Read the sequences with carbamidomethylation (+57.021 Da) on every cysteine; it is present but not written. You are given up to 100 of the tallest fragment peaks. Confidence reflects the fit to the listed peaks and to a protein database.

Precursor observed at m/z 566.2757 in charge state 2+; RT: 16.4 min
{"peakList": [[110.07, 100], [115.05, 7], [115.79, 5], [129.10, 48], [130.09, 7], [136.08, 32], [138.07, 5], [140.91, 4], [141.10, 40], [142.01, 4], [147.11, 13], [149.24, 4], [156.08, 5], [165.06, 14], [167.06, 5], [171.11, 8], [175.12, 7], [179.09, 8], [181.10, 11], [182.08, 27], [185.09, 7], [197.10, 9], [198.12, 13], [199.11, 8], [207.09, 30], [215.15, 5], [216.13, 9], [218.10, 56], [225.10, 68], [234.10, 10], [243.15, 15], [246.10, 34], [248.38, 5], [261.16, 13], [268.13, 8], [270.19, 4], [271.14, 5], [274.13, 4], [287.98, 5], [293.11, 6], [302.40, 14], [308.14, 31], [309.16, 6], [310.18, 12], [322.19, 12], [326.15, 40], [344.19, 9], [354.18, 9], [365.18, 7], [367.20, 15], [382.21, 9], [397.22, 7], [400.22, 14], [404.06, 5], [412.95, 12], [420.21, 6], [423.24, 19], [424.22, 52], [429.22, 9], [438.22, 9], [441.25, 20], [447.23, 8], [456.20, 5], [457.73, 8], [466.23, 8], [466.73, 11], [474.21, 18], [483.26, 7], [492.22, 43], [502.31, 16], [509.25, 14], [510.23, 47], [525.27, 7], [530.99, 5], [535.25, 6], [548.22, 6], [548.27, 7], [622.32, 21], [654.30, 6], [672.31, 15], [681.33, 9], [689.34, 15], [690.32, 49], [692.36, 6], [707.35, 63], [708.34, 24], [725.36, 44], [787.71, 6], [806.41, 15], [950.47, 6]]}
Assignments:
ion	m/z
immonium H	110.07
immonium Y	136.08
int TP-CO	171.11
int TP-H2O	181.10
y1	182.08
int PS	185.09
a2	197.10
int TP	199.11
b2-H2O	207.09
b2	225.10
b3-H2O	308.14
b3	326.15
int TK[+114.0429]	344.19
int PTK[+114.0429]-H2O	423.24
y2	424.22
int PTK[+114.0429]	441.25
b8-H2O^2	466.73
b5-H2O	492.22
b5	510.23
y3	525.27
y4	622.32
b7-H2O	690.32
b7	708.34
y6	806.41
b8	950.47
Ranking:
1) HSTPSPTK[+114.0429]Y, probability 0.99
Chemical formula: C49H74N14O17
Theoretical neutral mass: 1130.5356 Da
Error: +1.1 ppm
Bonds covered: 6 of 8
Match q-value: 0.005

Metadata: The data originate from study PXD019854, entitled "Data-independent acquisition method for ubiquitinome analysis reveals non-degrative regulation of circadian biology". This one is from Homo sapiens. The sample: strain: U2OS; material: cells; treatment: MG132 (proteasome inhibitor); dose: 10 µM; time: 4 h; medium: DMEM with 10% fetal bovine serum; extract: diGly (K-ε-GG) antibody enrichment; fraction: pool P1. Digestion enzyme: trypsin. Acquisition: HCD on Q Exactive.